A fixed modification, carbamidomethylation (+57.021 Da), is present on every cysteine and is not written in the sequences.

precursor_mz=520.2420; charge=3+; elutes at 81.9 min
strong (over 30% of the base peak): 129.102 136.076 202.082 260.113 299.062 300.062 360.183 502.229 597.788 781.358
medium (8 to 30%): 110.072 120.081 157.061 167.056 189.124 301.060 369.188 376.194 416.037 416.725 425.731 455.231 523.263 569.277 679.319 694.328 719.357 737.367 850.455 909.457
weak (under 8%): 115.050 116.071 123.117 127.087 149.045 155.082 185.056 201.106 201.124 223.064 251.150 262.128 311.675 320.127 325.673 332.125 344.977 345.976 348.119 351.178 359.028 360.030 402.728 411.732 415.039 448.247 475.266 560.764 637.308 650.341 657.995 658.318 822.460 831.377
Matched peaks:
376.19	y4
523.26	y5 +F
637.31	y6 +N
694.33	y7 +G
781.36	y8 +S
909.46	y9 +K
455.23	y9^2
569.28	y11^2 +PM
597.79	y12^2 +G
679.32	y13^2 +Y
202.08	b2 +SN
560.76	y11-17^2
185.06	b2-17
348.12	b3-17
120.08	imm(F)
136.08	imm(Y)
Proposed peptides:
- SNYGPMKSGNFGGSR [confident, 99%]
Modified residues: none
Elemental formula: C65H99N21O22S
Mass error: +3.0 ppm
Matched intensity: 30%
Bonds covered: 9 of 14
Species: Homo sapiens
Precursor neutral mass: 1557.704 Da
Stretches of unproven order: S1-N2, P5-M6, G12-R15

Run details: The biological source of the sample is Homo sapiens. Sample details: material: glioblastoma cell line cells. Acquired with HCD fragmentation.